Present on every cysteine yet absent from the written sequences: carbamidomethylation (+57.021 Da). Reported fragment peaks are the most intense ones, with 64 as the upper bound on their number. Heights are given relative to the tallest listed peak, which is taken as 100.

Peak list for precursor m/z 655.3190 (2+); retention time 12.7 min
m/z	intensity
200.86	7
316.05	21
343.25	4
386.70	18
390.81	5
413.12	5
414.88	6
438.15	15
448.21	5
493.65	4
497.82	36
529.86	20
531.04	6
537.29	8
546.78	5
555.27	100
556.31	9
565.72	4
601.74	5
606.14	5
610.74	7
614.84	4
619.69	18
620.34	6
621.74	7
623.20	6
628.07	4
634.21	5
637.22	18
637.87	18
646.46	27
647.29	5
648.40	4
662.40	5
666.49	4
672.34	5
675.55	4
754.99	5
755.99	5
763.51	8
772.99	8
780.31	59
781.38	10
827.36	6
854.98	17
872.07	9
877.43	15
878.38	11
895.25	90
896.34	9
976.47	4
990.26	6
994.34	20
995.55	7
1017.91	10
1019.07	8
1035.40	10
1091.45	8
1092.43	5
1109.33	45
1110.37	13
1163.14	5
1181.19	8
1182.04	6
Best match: AEDVDNEVYKK - very high
Calculated mass: 1308.6198 Da
Explained intensity: 66%
Bond coverage: 8 of 10
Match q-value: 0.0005
Protein match: Lipoprotein (C8U37_11718, A0A2T5IF33)
Protein positions: 250-260
Organism: Trichococcus patagoniensis
Neutral mass: 1308.623 Da
Order not fixed by the main ion series: N6-E7
Assignments:
200.86	7	b2
316.05	21	b3
343.25	4	none
386.70	18	none
390.81	5	none
413.12	5	none
414.88	6	b4
438.15	15	y3
448.21	5	y7^2
493.65	4	none
497.82	36	y8^2
529.86	20	b5
531.04	6	b5 13C
537.29	8	y4
546.78	5	none
555.27	100	y9^2
556.31	9	none
565.72	4	none
601.74	5	none
606.14	5	none
610.74	7	none
614.84	4	none
619.69	18	y10^2
620.34	6	none
621.74	7	none
623.20	6	none
628.07	4	none
634.21	5	none
637.22	18	none
637.87	18	none
646.46	27	p-H2O^2
647.29	5	none
648.40	4	none
662.40	5	none
666.49	4	none
672.34	5	none
675.55	4	none
754.99	5	b7-H2O
755.99	5	none
763.51	8	none
772.99	8	b7
780.31	59	y6
781.38	10	y6 13C
827.36	6	none
854.98	17	none
872.07	9	b8
877.43	15	none
878.38	11	none
895.25	90	y7
896.34	9	y7 13C
976.47	4	y8-H2O
990.26	6	none
994.34	20	y8
995.55	7	none
1017.91	10	none
1019.07	8	none
1035.40	10	b9
1091.45	8	y9-H2O
1092.43	5	none
1109.33	45	y9
1110.37	13	y9 13C
1163.14	5	none
1181.19	8	none
1182.04	6	none

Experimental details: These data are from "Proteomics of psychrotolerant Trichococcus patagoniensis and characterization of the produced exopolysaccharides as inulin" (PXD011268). The material is from Trichococcus patagoniensis. The sample: strain: DSM 18806T; material: cells; treatment: growth at 30 °C; extract: French press lysate, in-gel tryptic digest; fraction: gel slice c. Digested with trypsin. Mass spectrometer: LTQ Orbitrap. Fragmentation method: CID. Fragments were measured at unit resolution, so match them within 0.5 m/z.